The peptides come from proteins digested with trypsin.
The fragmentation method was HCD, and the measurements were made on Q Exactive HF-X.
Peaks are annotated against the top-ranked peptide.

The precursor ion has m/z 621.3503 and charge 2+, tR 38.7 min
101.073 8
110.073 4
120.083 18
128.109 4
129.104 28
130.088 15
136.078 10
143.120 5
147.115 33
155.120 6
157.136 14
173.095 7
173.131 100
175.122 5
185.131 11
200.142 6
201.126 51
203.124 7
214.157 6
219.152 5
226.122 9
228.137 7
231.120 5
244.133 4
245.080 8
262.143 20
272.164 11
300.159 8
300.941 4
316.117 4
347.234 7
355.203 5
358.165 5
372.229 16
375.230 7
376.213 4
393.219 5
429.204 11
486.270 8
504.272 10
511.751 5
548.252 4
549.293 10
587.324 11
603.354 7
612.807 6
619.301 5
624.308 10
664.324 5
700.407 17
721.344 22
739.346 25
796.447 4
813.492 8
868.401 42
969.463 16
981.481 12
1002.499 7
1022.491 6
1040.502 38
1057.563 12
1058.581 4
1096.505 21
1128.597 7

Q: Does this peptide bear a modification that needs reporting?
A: Modifications to report: none.

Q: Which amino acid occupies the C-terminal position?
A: It is lysine (K).

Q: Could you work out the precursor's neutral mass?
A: First m/z − 1.00728, then × 2: 1240.686 Da.

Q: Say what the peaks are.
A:
mz,ion
147.12,y1
372.23,y3
486.27,y4
587.32,y5
700.41,y6
813.49,y7
1057.56,y9
1128.60,y10
185.13,b2
300.16,b3
429.20,b4
129.10,y1-18
130.09,y1-17
355.20,y3-17
157.14,a2
272.16,a3
316.12,ADE internal
358.17,DEI internal
101.07,imm Q

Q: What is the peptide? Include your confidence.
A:
1) IADEIITNPQK, probability 0.99

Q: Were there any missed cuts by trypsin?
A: No.